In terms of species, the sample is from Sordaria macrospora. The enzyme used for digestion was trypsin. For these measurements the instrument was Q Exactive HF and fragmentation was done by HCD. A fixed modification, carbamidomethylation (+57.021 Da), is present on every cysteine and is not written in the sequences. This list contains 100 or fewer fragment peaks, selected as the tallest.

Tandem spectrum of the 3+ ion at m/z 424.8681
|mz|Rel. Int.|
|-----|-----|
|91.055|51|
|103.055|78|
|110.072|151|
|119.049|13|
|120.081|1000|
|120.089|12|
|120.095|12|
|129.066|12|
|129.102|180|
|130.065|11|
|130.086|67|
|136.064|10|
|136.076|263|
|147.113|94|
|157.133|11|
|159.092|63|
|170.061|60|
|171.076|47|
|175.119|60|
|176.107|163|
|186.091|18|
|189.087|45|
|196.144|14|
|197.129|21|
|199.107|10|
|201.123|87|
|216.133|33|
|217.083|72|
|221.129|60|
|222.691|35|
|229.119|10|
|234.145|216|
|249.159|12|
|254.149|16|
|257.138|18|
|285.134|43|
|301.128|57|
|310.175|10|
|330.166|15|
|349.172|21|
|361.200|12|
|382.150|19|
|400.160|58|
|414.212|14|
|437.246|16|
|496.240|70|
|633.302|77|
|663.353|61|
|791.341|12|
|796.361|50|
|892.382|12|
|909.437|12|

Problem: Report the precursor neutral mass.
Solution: It is 1271.582 Da, since (m/z − 1.00728) × 3 gives that value.

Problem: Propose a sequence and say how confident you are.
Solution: FTDLYHFDSK
Certainty: 99%
Close rivals: -

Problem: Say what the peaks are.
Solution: 110.07 imm(H) | 120.08 imm(F) | 129.10 y1-H2O | 130.09 y1-NH3 | 136.08 imm(Y) | 147.11 y1 | 189.09 internal TD-CO | 201.12 internal DL-CO | 216.13 y2-H2O | 217.08 internal TD | 221.13 a2 | 229.12 internal DL | 234.15 y2 | 257.14 internal HF-CO | 285.13 internal HF | 301.13 internal YH | 330.17 internal TDL | 349.17 y3 | 400.16 internal HFD | 414.21 internal LYH | 496.24 y4 | 633.30 y5 | 796.36 y6 | 909.44 y7

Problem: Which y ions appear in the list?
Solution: y1, y2, y3, y4, y5, y6 and y7.

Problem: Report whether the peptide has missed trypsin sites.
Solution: No missed sites.